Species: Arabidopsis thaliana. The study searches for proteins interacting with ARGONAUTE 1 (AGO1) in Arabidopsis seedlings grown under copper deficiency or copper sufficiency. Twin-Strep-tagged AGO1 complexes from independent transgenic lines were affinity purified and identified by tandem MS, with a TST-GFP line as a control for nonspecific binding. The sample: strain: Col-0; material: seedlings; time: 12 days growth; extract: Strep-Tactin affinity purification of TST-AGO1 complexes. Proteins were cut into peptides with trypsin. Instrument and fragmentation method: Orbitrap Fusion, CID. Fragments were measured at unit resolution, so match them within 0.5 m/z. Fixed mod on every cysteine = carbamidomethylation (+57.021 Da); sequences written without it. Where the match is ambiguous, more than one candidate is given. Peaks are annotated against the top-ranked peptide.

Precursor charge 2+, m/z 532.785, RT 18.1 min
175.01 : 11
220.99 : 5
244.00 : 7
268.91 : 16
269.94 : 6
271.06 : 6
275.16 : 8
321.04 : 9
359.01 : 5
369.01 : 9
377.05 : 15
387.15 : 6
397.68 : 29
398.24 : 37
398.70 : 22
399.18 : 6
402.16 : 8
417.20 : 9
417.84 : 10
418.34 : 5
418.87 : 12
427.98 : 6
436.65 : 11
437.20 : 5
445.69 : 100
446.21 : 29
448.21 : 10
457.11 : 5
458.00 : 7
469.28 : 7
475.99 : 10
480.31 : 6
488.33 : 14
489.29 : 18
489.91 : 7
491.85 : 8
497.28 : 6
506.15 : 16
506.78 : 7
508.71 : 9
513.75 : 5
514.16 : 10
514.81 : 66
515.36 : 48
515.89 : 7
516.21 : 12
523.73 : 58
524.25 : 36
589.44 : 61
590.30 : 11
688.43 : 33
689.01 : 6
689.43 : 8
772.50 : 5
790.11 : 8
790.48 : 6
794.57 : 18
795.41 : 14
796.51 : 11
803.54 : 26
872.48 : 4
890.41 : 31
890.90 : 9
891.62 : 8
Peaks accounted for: 275.16 [y2+], 488.33 [y4+], 589.44 [y5+], 688.43 [y6+], 803.54 [y7+], 402.16 [y7++], 890.41 [y8+], 445.69 [y8++], 489.29 [y9++], 175.01 [b2+], 377.05 [b4+], 790.48 [b8+], 872.48 [y8-H2O+], 244.00 [b3-H2O+], 359.01 [b4-H2O+], 772.50 [b8-H2O+], 523.73 [precursor-H2O++], 590.30 [y5+ 13C]
Possible identities:
1) SSSDVTNVKK (prob. 99%)
Elemental formula: C43H77N13O18 | Calculated monoisotopic mass: 1063.5510 Da | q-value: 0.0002 | Neutral mass: 1063.555 Da | Stretches of unproven order: N7-V8